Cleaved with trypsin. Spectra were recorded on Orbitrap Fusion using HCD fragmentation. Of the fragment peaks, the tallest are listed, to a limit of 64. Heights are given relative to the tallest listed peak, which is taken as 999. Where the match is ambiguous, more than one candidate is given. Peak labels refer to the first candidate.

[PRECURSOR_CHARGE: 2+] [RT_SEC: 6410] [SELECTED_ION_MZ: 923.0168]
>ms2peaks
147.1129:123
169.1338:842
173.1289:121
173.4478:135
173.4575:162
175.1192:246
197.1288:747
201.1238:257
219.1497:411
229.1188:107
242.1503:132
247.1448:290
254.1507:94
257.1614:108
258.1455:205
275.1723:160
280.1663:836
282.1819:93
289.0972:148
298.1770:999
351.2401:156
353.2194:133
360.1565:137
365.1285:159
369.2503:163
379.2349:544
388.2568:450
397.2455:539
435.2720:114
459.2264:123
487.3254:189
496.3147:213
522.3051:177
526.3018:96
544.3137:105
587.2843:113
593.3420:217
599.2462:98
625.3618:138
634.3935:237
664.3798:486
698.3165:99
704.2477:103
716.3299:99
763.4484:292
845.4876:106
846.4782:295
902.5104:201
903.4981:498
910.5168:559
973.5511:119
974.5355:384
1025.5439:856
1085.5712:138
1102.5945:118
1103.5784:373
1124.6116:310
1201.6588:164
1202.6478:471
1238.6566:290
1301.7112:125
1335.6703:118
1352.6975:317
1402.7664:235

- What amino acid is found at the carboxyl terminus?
  K (lysine).

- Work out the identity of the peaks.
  {"y1 +K": 147.1129, "y2 +Q": 275.1723, "y3 +L": 388.2568, "y4 +V": 487.3254, "y5 +F": 634.3935, "y7 +PN(+0.98)": 846.4782, "y8 +G": 903.4981, "y9 +A": 974.5355, "y10 +E": 1103.5784, "y11 +V": 1202.6478, "y12 +V": 1301.7112, "y13 +T": 1402.7664, "b2 +FV": 247.1448, "b5 +PVT": 544.3137, "y2-H2O": 257.1614, "y2-NH3": 258.1455, "y10-H2O": 1085.5712, "b5-H2O": 526.3018, "a2": 219.1497, "internal PVT-H2O": 280.1663, "internal PVT": 298.1770, "internal PN(+0.98)F": 360.1565, "internal VPVT": 397.2455, "internal PN(+0.98)FV": 459.2264, "internal PVTVV": 496.3147, "internal PVTVVE": 625.3618}

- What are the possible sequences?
  FVPVTVVEAGPN(+0.98)FVLQK
Est. probability: 95%
Competing matches: none found